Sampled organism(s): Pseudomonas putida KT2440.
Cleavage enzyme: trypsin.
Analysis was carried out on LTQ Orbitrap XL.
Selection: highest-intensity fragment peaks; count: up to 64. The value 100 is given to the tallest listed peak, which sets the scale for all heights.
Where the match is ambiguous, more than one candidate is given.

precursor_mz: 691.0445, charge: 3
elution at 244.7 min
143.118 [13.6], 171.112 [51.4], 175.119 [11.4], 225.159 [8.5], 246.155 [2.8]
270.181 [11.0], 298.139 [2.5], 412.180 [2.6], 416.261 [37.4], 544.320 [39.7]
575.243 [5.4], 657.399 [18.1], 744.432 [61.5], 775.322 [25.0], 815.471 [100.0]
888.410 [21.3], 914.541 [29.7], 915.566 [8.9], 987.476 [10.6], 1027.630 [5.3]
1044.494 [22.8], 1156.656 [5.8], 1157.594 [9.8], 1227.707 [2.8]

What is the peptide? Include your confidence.
VAVPAENYAELVASLQGLAR
Conf.: 99%

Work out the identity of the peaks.
143.118 -> a2 | 171.112 -> b2 | 175.119 -> y1 | 246.155 -> y2 | 270.181 -> b3 | 298.139 -> internal PAE | 412.180 -> internal PAEN | 416.261 -> y4 | 544.320 -> y5 | 575.243 -> internal PAENY | 657.399 -> y6 | 744.432 -> y7 | 815.471 -> y8 | 914.541 -> y9 | 1027.630 -> y10 | 1044.494 -> b10 | 1156.656 -> y11 | 1157.594 -> b11 | 1227.707 -> y12

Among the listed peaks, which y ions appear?
y1, y2, y4, y5, y6, y7, y8, y9, y10, y11 and y12.

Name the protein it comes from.
Glycine cleavage system transcriptional repressor (PP_0357, Q88QX7), residues 49 to 68.

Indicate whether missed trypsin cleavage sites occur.
Missed sites: 0.

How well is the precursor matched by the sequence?
theoretical_mz=691.0443; error=+0.3 ppm.